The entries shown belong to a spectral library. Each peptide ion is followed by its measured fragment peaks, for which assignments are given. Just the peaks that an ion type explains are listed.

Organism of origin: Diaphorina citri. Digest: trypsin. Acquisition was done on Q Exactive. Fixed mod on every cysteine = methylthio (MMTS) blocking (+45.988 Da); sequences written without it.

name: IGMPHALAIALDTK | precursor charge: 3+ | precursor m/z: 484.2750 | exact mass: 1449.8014
m/z	rel_int	label
104.053	0.267	imm. M
110.071	0.473	imm. H
129.102	0.819	y1-H2O
130.086	0.221	y1-NH3
143.118	0.583	a2
147.112	0.527	y1
157.133	0.285	internal AL-CO
171.112	0.276	b2
185.129	0.167	internal AL
207.123	0.279	internal PH-CO
230.148	0.182	y2-H2O
235.119	1.000	internal PH
248.161	0.894	y2
306.154	0.171	internal PHA
363.186	0.288	y3
476.267	0.157	y4
526.810	0.432	y10++
547.306	0.200	y5
575.330	0.173	y11++
660.390	0.166	y6
915.549	0.313	y9
Conf.: almost certain

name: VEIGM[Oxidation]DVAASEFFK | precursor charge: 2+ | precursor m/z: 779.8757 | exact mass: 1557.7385
m/z	rel_int	label
120.081	0.185	imm. F
129.102	0.240	y1-H2O
130.086	0.096	y1-NH3
143.118	0.058	internal IG-CO
147.113	0.200	y1
171.113	0.049	internal IG
201.123	0.524	a2
205.064	0.038	internal GM[Oxidation]
215.139	0.050	internal EI-CO
217.081	0.054	internal SE
225.125	0.036	internal EI-H2O
229.118	1.000	b2
243.134	0.040	internal EI
263.069	0.038	internal M[Oxidation]D
286.141	0.042	internal DVA
294.182	0.174	y2
300.156	0.039	internal EIG
318.149	0.069	internal IGM[Oxidation]
320.091	0.094	internal GM[Oxidation]D
362.136	0.051	internal M[Oxidation]DV
419.157	0.060	internal GM[Oxidation]DV
441.248	0.072	y3
657.323	0.222	y5
665.819	0.077	y12++
728.362	0.272	y6
799.397	0.532	y7
898.465	0.127	y8
1013.488	0.306	y9
1153.556	0.315	y11-CH4SO
1217.546	0.372	y11
1266.631	0.082	y12-CH4SO
1330.636	0.147	y12
Conf.: almost certain

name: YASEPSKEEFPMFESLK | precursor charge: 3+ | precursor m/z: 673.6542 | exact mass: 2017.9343
m/z	rel_int	label
147.113	0.292	y1
185.092	0.127	internal PS
189.087	0.123	internal SE-CO
201.106	0.114	internal PM-CO
201.123	0.098	internal SL
207.113	1.000	a2
216.136	0.124	internal SK
217.083	0.164	internal SE
229.100	0.128	internal PM
235.107	0.598	b2
260.197	0.160	y2
277.118	0.087	internal EF
304.129	0.106	b3-H2O
313.187	0.364	internal PSK
347.229	0.179	y3
376.169	0.070	internal FPM
426.222	0.286	y7++
442.228	0.097	internal EPSK
476.269	0.163	y4
505.211	0.159	internal EFPM
571.276	0.127	internal PSKEE
623.341	0.239	y5
692.844	0.134	y11++
736.370	0.099	y12++
754.386	0.221	y6
784.886	0.277	y13++
851.438	0.744	y7
892.923	0.166	y15++
928.441	0.099	y16++
998.503	0.178	y8
1021.454	0.170	b9
1127.535	0.144	y9
1256.594	0.169	y10
Conf.: almost certain

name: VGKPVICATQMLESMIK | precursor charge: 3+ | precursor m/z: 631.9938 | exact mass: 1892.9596
m/z	rel_int	label
147.113	0.323	y1
155.082	0.095	internal AT-H2O
169.133	0.408	internal PV-CO
173.092	0.092	internal AT
186.123	0.481	internal GK
197.128	0.537	internal PV
212.103	0.106	internal TQ-H2O
215.139	0.139	internal LE-CO
217.137	0.228	internal ML-CO
219.079	0.124	internal SM
230.114	0.300	internal TQ
243.134	0.146	internal LE
245.132	0.100	internal ML
260.197	0.289	y2
285.192	0.185	b3
310.213	0.275	internal PVI
312.156	0.084	internal LES-H2O
330.114	0.084	internal ESM-H2O
330.167	0.137	internal LES
348.124	0.105	internal ESM
391.240	0.094	y3
407.719	0.156	b8++
449.240	0.110	b9-H2O++
459.208	0.121	internal PVIC
461.209	0.165	internal MLES
478.268	0.479	y4
481.246	0.140	y8-H2O++
481.314	0.163	b5
513.267	0.083	b10-H2O++
589.300	0.080	y5-H2O
594.400	0.465	b6
607.313	0.591	y5
720.396	0.981	y6
743.387	0.223	b7
814.439	0.325	b8
851.436	1.000	y7
915.468	0.125	b9
962.477	0.314	y8-NH3
979.492	0.278	y8
1043.544	0.149	b10
1080.552	0.174	y9
Conf.: almost certain